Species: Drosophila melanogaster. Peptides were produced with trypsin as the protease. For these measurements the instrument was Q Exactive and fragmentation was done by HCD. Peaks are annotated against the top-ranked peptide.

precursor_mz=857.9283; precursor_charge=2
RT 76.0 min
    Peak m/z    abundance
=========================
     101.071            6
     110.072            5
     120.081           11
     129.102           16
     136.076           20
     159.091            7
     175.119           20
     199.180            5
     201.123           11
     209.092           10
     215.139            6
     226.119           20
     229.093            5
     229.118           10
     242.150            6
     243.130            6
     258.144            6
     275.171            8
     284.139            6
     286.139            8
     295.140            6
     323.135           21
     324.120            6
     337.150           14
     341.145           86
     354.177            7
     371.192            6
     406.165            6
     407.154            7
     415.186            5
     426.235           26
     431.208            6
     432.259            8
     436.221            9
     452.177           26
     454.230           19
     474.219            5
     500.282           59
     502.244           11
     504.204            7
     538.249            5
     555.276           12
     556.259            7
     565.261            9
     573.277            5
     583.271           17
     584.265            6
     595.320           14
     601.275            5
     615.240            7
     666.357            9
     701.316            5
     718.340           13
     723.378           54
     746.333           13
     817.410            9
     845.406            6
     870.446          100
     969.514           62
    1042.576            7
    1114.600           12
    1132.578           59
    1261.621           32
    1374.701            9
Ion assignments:
y1	175.12
y4	432.26
y5	595.32
y6	666.36
y7	723.38
y8	870.45
y9	969.51
y10	1132.58
y11	1261.62
y12	1374.70
b2	226.12
b3	341.15
b4	454.23
b5	583.27
b6	746.33
b7	845.41
b2-NH3	209.09
b3-H2O	323.14
b3-NH3	324.12
b4-H2O	436.22
b5-H2O	565.26
a4	426.24
a5	555.28
a6	718.34
a7	817.41
internal-SL	201.12
internal-DL	229.12
internal-GSL	258.14
imm(F)	120.08
imm(Y)	136.08
What it could be:
#1 KN[Ammonia-loss]DLEYVFGAYGSLR, probability 0.70
#2 other, probability 0.30
Precursor neutral mass: 1713.842 Da